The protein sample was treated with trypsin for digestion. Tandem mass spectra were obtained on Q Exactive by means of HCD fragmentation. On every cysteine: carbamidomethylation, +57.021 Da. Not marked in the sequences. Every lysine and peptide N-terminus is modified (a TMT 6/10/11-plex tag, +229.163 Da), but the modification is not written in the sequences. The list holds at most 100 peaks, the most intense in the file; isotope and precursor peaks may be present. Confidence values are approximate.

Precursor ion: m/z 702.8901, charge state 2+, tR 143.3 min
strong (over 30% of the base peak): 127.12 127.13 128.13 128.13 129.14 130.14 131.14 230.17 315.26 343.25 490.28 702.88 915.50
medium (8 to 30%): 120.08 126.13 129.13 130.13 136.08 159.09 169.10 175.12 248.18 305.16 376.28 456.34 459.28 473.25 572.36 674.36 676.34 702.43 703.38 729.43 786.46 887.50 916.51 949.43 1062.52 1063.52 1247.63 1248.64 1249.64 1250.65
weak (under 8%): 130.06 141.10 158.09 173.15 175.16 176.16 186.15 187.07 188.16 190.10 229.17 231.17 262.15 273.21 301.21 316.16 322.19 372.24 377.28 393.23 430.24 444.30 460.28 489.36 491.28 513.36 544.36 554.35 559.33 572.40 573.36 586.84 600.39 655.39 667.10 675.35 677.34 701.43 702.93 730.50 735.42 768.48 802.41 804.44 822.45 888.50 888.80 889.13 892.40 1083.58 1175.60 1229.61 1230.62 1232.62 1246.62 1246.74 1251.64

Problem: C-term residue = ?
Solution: Arginine, written R.

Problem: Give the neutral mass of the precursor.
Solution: Multiplying (m/z − 1.00728) by 2 gives a neutral mass of 1403.766 Da.

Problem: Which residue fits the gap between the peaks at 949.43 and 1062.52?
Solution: The step is 113.09; leucine or isoleucine (L/I) has residue mass 113.08 and matches it.

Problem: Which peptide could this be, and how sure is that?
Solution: ILGSEGEPAFR
Confidence: 99%
Also possible: none close

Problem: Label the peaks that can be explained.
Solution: 120.08 -> imm F; 126.13 -> tag reporter; 127.12 -> tag reporter; 127.13 -> tag reporter; 128.13 -> tag reporter; 128.13 -> tag reporter; 129.13 -> tag reporter; 129.14 -> tag reporter; 130.13 -> tag reporter; 130.14 -> tag reporter; 131.14 -> tag reporter; 141.10 -> int PA-CO; 158.09 -> y1-NH3; 169.10 -> int PA; 175.12 -> y1; 187.07 -> int EG; 230.17 -> tag ion; 231.17 -> tag ion iso1; 305.16 -> y2-NH3; 315.26 -> a1; 316.16 -> int PAF; 322.19 -> y2; 343.25 -> b1; 393.23 -> y3; 456.34 -> b2; 473.25 -> y4-NH3; 490.28 -> y4; 491.28 -> y4 iso1; 513.36 -> b3; 572.40 -> a4; 600.39 -> b4; 676.34 -> y6; 677.34 -> y6 iso1; 701.43 -> a5; 702.88 -> p++; 703.38 -> p++ iso1; 729.43 -> b5; 786.46 -> b6; 887.50 -> a7; 915.50 -> b7; 916.51 -> b7 iso1; 949.43 -> y9; 1062.52 -> y10; 1063.52 -> y10 iso1; 1083.58 -> b9
Probably co-isolated: LTDDQLIK, 2+, precursor 702.43. Ions: 376.28 -> y1; 444.30 -> b2; 489.36 -> y2; 559.33 -> b3; 674.36 -> b4; 730.50 -> y4; 802.41 -> b5